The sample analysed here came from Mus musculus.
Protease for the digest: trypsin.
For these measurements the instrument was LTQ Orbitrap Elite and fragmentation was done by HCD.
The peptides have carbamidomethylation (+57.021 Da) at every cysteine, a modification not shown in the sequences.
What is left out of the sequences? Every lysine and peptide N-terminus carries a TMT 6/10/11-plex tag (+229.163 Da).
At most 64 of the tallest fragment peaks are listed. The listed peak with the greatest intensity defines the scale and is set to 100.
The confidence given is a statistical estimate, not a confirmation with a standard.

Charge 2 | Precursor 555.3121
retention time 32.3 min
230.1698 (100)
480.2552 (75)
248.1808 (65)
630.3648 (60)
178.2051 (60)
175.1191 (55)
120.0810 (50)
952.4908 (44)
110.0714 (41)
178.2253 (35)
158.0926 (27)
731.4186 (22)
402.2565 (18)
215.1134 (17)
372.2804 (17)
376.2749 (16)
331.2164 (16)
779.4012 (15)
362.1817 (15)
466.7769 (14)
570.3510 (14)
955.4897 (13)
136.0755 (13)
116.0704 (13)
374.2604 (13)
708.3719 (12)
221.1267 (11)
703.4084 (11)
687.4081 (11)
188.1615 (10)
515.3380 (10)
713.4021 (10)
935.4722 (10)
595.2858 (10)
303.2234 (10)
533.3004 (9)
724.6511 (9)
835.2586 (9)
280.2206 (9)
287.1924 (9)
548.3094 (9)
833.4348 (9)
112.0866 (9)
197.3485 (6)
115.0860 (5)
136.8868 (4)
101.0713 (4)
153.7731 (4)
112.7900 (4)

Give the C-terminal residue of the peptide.
Arginine, i.e. R.

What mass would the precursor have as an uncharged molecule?
The m/z less the proton mass (1.00728), all multiplied by 2, is 1108.610 Da.

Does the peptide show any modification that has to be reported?
None to report.

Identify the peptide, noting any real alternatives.
TALDTFGR 0.99

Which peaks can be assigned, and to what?
- y1, 175.1191
- y4, 480.2552
- y5, 595.2858
- y6, 708.3719
- y7, 779.4012
- b1, 331.2164
- b2, 402.2565
- b3, 515.3380
- b4, 630.3648
- b5, 731.4186
- y1-17, 158.0926
- y2-17, 215.1134
- y3-17, 362.1817
- b5-18, 713.4021
- a1, 303.2234
- a2, 374.2604
- immonium R-17, 112.0866
- immonium F, 120.0810
- tag ion, 230.1698

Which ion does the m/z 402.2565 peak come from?
The ion at m/z 402.2565 is b2, corresponding to the first 2 residues (TA), charge 1+.

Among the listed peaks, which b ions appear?
b1, b2, b3, b4 and b5.